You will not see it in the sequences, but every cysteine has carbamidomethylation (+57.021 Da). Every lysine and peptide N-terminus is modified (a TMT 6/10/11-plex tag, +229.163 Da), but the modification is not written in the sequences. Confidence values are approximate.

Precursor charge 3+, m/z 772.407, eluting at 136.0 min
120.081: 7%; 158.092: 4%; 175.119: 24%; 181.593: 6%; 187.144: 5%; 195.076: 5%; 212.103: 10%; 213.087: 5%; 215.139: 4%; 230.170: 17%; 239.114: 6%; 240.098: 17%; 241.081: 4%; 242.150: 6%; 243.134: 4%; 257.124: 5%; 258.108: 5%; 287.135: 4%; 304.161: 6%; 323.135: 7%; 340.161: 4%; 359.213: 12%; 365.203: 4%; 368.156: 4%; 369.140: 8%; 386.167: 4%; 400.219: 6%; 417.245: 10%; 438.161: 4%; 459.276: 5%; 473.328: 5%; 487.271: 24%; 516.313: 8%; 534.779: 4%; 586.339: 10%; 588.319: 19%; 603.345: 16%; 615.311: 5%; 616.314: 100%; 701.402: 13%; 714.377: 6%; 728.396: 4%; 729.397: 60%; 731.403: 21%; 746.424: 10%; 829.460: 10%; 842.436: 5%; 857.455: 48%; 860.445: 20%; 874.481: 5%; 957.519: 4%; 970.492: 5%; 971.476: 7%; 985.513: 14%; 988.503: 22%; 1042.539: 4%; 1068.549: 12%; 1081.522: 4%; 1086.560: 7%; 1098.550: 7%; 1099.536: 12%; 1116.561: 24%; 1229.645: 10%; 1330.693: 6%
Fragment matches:
175.119: y1
304.161: y2
417.245: y3
516.313: y4
603.345: y5
731.403: y6
860.445: y7
988.503: y8
1116.561: y9
1229.645: y10
1330.693: y11
359.213: b1
487.271: b2
616.314: b3
729.397: b4
857.455: b5
985.513: b6
1086.560: b7
158.092: y1-NH3
287.135: y2-NH3
400.219: y3-NH3
714.377: y6-NH3
842.436: y7-H2O
970.492: y8-H2O
971.476: y8-NH3
1098.550: y9-H2O
1099.536: y9-NH3
1068.549: b7-H2O
459.276: a2
588.319: a3
701.402: a4
829.460: a5
957.519: a6
187.144: internal-TL-CO
215.139: internal-TL
240.098: internal-QE-H2O
242.150: internal-LQ
243.134: internal-EL
257.124: internal-QQ
258.108: internal-QE
368.156: internal-QQE-H2O
386.167: internal-QQE
230.170: cleaved tag
Best candidate: EQELQQTLQQEQSVLER - 0.99
PTMs: only the fixed ones
Theoretical neutral mass: 2314.1968 Da
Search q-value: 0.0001
Precursor neutral mass: 2314.199 Da

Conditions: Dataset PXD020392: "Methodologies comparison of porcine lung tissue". Biological source: Sus scrofa domesticus. The study compares lung proteomes of control pigs and pigs that breathed hydrogen sulfide, using this as a test case for MS2, SPS-MS3 and real-time-search MS3 acquisition of TMT-labelled peptides. All conditions are pooled in one TMT 11-plex, so each run holds a mix of control and H2S samples and differs only in acquisition method. The sample: material: lung tissue; tmt mix: control and hydrogen sulfide inhalation lung samples; fraction: fraction 4. The enzyme used for digestion was trypsin. Peptides were fragmented with HCD and the spectra were recorded on Orbitrap Fusion Lumos.